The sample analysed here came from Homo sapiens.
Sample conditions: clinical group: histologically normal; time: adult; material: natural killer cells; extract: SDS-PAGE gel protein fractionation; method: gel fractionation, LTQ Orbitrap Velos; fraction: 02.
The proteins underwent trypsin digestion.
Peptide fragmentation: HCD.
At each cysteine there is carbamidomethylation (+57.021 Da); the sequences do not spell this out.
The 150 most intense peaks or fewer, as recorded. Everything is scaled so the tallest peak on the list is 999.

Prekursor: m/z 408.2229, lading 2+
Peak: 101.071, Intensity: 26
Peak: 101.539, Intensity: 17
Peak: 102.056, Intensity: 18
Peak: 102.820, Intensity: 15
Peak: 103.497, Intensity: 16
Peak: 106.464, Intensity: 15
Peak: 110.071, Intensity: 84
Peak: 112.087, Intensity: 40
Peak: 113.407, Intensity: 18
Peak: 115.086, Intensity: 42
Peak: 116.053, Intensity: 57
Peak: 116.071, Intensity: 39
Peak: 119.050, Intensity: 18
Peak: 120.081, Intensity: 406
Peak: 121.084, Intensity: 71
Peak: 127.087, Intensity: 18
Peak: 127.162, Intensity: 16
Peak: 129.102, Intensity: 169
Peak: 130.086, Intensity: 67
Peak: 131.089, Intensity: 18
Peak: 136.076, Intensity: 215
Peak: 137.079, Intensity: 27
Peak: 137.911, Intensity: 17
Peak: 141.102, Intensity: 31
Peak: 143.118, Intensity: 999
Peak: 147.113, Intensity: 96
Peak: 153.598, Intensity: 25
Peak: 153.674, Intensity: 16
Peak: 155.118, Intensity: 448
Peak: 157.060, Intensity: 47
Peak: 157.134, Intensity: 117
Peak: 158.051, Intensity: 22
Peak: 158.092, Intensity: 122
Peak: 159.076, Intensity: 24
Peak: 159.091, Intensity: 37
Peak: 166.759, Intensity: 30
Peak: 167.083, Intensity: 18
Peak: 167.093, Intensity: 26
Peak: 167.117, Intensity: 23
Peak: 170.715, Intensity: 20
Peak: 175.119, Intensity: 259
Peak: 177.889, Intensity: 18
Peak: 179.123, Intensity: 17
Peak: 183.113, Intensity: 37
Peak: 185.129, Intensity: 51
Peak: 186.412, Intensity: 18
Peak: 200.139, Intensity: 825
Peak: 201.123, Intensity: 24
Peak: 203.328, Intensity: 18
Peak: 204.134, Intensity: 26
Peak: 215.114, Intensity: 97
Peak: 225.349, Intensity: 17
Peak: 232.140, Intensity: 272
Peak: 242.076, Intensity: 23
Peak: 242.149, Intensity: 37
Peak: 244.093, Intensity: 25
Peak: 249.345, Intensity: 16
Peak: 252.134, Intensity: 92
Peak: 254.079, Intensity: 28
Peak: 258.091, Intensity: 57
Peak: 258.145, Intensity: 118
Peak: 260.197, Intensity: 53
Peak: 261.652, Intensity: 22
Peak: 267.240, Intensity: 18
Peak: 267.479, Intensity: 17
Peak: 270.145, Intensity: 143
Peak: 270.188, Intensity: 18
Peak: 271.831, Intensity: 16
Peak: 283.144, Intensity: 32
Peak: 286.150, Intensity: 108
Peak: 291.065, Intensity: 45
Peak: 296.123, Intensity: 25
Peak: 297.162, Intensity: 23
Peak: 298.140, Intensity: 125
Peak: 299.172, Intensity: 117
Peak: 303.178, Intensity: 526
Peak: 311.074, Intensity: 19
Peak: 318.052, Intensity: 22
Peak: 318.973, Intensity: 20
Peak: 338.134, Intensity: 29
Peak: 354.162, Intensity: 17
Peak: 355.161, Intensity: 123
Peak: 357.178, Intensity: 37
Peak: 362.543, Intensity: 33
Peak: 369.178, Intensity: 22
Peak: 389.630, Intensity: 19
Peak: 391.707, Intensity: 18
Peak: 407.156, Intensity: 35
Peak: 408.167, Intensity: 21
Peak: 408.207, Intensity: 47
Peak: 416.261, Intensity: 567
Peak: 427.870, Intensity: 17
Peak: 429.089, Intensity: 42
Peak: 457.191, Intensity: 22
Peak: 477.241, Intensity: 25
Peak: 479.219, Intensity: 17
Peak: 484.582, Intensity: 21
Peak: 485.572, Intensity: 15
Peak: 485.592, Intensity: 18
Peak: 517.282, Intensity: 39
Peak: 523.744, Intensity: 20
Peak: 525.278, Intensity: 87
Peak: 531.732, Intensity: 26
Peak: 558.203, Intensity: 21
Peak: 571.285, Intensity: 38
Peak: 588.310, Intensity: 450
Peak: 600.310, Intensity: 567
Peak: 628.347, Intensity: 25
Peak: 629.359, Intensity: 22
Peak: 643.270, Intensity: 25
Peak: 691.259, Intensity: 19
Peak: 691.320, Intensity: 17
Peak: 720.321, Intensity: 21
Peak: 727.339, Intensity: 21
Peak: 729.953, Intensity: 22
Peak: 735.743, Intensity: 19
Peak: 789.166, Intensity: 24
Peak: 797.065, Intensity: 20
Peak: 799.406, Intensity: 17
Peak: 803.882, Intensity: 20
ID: VQEVQGR (55%); else (ac)-QGATLAGR (5%); else none of these (40%)
Assigned peaks for the first candidate: 200.14 is a2, 588.31 is y5, 232.14 is y2, 175.12 is y1, 158.09 is y1-NH3, 286.15 is y5-NH3 2+, 215.11 is y2-NH3, 112.09 is imm R-NH3, 571.29 is y5-NH3, 357.18 is b3, 101.07 is imm Q, 102.06 is imm E